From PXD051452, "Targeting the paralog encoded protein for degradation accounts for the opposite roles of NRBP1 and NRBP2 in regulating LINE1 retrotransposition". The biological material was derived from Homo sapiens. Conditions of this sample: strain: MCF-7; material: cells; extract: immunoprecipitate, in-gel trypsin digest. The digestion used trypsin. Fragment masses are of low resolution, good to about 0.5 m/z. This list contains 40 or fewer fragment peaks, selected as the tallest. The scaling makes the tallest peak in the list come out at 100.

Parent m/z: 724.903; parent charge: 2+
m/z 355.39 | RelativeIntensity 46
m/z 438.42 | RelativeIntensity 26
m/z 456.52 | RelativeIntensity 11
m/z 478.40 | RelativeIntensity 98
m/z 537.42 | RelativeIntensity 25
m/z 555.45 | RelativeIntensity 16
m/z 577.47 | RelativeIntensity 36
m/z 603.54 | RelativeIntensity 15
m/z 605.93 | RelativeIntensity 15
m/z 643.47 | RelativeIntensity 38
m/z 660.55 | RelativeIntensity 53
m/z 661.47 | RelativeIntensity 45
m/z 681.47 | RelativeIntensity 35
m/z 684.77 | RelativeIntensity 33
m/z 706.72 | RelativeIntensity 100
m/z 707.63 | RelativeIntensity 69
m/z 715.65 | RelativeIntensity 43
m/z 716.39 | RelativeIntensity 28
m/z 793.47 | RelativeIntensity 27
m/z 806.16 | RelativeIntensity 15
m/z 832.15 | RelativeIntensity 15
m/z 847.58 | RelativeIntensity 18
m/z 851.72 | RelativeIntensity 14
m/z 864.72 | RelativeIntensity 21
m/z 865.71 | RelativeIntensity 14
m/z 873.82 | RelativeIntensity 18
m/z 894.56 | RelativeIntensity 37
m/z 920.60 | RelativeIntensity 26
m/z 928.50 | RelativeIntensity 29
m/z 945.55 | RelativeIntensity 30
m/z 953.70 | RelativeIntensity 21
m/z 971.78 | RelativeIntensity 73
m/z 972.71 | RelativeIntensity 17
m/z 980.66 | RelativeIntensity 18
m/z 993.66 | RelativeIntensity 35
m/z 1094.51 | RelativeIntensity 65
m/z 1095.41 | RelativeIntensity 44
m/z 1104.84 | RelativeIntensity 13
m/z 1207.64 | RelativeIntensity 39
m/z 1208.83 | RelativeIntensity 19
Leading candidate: [Delta:H(2)C(2)]-SKITVTSEVPFSK
Probability: 75%
Observed mass: 1447.791 Da
What each peak is:
mz,ion
478.40,y4
971.78,b9
1094.51,y10
355.39,b3
1095.41,y10 13C
1207.64,y11
894.56,y8
577.47,y5
993.66,y9
793.47,y7
438.42,b4-H2O
537.42,b5-H2O
953.70,b9-H2O
1208.83,y11 13C
972.71,b9 13C
555.45,b5
456.52,b4